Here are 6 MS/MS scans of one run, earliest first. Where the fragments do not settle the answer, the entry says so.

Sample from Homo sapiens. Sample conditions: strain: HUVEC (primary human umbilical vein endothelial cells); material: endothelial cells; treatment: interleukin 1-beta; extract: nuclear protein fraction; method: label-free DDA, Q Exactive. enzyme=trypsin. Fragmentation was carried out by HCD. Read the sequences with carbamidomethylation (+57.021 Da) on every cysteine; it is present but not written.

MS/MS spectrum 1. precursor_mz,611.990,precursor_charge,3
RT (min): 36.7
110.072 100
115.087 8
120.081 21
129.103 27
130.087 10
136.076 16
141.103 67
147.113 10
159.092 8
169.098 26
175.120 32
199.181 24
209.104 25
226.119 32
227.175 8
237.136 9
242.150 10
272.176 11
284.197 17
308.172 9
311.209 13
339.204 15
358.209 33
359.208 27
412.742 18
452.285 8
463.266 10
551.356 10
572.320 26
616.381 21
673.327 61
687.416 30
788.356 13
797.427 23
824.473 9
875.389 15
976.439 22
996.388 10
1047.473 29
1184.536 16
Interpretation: PAGLIVVHATSN[Deamidated]GQEPSR [firm]
Formula: C78H128N24O27; Cleavages seen: 13 of 17
Identified fragments:
110.07  immonium H
141.10  a2
169.10  b2
175.12  y1
199.18  int. LI-28
209.10  int. HA
226.12  b3
227.18  int. LI
237.14  int. VH
242.15  int. AGL
284.20  int. GLI
308.17  int. VHA
311.21  a4
339.20  b4
359.21  y3
452.29  b5
551.36  b6
673.33  y6
788.36  y7
875.39  y8
976.44  y9
1047.47  y10
1184.54  y11

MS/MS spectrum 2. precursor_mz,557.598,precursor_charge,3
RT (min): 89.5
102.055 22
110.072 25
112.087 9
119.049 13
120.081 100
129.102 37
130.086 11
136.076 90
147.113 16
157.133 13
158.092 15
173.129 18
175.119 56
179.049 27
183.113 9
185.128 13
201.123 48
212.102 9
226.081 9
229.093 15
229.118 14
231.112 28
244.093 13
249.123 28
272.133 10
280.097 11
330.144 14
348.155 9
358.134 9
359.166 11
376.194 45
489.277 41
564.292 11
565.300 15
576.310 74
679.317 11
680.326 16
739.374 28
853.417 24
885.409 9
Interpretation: EFALNNENYSLSNR [firm]
Formula: C71H107N21O26; Cleavages seen: 7 of 13
Identified fragments:
102.06  a1
112.09  immonium R-17
120.08  immonium F
136.08  immonium Y
157.13  int. AL-28
158.09  y1-17
173.13  int. SL-28
175.12  y1
183.11  int. SL-18
185.13  int. AL
201.12  int. SL
226.08  int. NE-18
229.09  int. NN
244.09  int. NE
249.12  a2
272.13  y2-17
330.14  b3-18
348.16  b3
358.13  int. NNE
359.17  y3-17
376.19  y3
489.28  y4
576.31  y5
739.37  y6
853.42  y7

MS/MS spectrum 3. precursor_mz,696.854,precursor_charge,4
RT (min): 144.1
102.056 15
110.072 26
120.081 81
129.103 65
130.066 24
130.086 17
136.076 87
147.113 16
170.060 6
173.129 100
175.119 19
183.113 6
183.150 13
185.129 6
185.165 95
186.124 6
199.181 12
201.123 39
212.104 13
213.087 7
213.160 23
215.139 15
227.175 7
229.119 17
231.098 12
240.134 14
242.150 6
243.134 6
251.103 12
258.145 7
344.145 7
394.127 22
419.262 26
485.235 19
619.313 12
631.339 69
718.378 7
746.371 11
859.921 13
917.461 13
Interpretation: VLSLDDYFITEVEKEEKDPDSGKK [good]
Formula: C123H194N28O45; Cleavages seen: 6 of 23
Identified fragments:
102.06  immonium E
120.08  immonium F
129.10  y1-18
130.09  y1-17
136.08  immonium Y
147.11  y1
173.13  int. LS-28
183.11  int. LS-18
185.17  a2
186.12  int. GK
201.12  int. LS
213.09  int. DP
213.16  b2
215.14  int. IT
229.12  int. LD
231.10  int. TE
240.13  int. EK-18
258.15  int. EK
344.15  int. LDD
394.13  int. DDY
419.26  y4
485.24  int. PDSGK
631.34  y6
746.37  y7
859.92  y15^2+

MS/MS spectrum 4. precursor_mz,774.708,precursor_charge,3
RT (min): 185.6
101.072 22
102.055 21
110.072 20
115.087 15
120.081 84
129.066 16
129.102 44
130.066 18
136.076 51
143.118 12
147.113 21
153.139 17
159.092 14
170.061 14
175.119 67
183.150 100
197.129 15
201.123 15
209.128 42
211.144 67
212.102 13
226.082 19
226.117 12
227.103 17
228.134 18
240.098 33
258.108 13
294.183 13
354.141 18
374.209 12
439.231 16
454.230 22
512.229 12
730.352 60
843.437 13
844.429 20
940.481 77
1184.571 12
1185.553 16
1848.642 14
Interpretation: EQNWELPLQDEPLYQTYR [good]
Formula: C105H152N26O34; Cleavages seen: 7 of 17
Identified fragments:
101.07  immonium Q
102.06  a1
136.08  immonium Y
159.09  immonium W
175.12  y1
240.10  b2-18
258.11  b2
354.14  b3-18
374.21  int. PLY
439.23  y3
454.23  int. PLQD
730.35  y5
843.44  y6
940.48  y7
1184.57  y9

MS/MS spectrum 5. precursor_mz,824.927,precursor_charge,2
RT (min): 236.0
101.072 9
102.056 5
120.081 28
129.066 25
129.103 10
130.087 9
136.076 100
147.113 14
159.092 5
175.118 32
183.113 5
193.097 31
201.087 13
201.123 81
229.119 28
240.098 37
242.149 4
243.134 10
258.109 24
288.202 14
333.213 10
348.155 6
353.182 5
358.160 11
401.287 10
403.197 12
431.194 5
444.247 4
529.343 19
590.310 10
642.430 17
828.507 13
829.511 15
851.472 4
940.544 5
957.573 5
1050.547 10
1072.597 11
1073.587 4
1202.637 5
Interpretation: QVGYEDQWLQLLR at M+1 [fair] or Q[Deamidated]VGYEDQWLQLLR [speculative]
Identified fragments under the best match:
101.07  a1
102.06  immonium E
136.08  immonium Y
159.09  immonium W
175.12  y1
288.20  y2
401.29  y3
431.19  b4-17
529.34  y4
642.43  y5
828.51  y6
829.51  y6 M+1

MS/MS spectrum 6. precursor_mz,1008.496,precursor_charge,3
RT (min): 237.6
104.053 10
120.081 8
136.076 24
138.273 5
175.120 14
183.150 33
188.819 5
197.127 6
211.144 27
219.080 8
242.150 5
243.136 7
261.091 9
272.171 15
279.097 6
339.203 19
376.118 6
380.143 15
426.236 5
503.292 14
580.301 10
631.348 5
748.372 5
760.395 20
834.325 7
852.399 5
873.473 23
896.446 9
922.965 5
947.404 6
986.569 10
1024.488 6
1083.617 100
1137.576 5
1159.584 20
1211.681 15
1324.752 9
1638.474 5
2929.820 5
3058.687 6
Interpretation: M[Oxidation]SEQLNDLTYDMEILQPLLEQGASLR [good]
Formula: C129H211N33O46S2; Cleavages seen: 11 of 25
Identified fragments:
104.05  immonium M
136.08  immonium Y
175.12  y1
183.15  int. PL-28
211.14  int. PL
242.15  int. QL
261.09  int. ME
279.10  int. YD
339.20  int. LQP
376.12  int. DME
380.14  int. TYD
503.29  y5
631.35  y6
760.40  y7
834.33  b7
873.47  y8
947.40  b8
986.57  y9
1083.62  y10
1211.68  y11
1324.75  y12